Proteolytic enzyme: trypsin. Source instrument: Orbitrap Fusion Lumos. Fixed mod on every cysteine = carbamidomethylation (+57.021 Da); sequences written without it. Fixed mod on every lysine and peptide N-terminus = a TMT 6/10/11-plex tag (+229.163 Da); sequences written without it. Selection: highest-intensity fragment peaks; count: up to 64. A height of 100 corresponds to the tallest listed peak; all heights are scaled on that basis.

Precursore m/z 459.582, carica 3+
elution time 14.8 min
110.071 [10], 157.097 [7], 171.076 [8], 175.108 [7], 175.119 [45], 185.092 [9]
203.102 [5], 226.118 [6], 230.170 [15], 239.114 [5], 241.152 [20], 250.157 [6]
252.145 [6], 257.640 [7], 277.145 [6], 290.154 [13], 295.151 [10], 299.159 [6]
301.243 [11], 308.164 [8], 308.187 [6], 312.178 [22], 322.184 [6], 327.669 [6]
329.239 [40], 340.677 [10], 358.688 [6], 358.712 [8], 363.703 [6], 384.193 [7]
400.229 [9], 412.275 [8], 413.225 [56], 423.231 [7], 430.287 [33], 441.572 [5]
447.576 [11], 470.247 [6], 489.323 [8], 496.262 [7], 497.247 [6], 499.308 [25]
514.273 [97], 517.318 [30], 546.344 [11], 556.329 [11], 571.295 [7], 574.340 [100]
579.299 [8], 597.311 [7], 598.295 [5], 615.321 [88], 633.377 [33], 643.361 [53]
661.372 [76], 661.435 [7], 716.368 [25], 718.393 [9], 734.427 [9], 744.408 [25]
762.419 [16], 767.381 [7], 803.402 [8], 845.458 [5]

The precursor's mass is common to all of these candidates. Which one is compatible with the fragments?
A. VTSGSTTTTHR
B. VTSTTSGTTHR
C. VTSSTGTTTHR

A fits best. Counting the matched b and y ions gives 16 for A, 9 for B and 11 for C.

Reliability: near certain
Interpreted peaks:
y1	175.119
y2	312.178
y3	413.225
y4	514.273
y4^2	257.640
y5	615.321
y5^2	308.164
y6	716.368
y6^2	358.688
y7	803.402
b1	329.239
b2	430.287
b3	517.318
b4	574.340
b5	661.372
b6	762.419
y2-NH3	295.151
y4-H2O	496.262
y4-NH3	497.247
y5-H2O	597.311
y5-NH3	598.295
y5-H2O^2	299.159
b2-H2O	412.275
b3-H2O	499.308
b4-H2O	556.329
b5-H2O	643.361
b6-H2O	744.408
b7-H2O	845.458
a1	301.243
a3	489.323
a4	546.344
a5	633.377
a6	734.427
TT-CO internal	175.108
TT-H2O internal	185.092
TT internal	203.102
TH internal	239.114
imm. H	110.071
cleaved tag	230.170